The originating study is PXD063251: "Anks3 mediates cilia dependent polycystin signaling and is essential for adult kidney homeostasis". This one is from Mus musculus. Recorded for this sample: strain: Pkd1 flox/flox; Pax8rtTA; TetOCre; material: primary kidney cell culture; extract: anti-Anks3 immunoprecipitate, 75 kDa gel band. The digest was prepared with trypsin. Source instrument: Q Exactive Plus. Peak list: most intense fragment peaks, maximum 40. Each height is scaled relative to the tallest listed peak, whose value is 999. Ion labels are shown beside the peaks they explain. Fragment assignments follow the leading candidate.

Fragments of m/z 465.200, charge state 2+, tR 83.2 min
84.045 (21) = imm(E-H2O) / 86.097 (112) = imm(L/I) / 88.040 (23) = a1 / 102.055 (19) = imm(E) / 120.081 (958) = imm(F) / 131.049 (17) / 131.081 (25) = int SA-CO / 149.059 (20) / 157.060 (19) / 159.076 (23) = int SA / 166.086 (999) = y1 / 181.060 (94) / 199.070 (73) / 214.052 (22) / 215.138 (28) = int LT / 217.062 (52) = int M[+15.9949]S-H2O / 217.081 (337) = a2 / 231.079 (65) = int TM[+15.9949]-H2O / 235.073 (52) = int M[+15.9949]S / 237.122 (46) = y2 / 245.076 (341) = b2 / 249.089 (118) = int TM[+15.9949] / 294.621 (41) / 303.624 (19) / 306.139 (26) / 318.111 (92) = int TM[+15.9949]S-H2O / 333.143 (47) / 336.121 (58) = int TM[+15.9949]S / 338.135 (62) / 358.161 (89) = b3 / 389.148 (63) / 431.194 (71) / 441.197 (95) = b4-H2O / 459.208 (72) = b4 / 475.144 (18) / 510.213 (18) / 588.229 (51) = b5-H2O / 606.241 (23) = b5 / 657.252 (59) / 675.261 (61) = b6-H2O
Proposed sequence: DELTM[+15.9949]SAF
Est. probability: 0.99
Modifications: oxidation on M5 | Elemental formula: C39H60N8O16S | Theoretical neutral mass: 928.3848 Da | Intensity explained: 85% | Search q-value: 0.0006 | Protein: Scinderin (Scin, Q60604) | Protein positions: 448-455 | Cleavage: one end was not made by the enzyme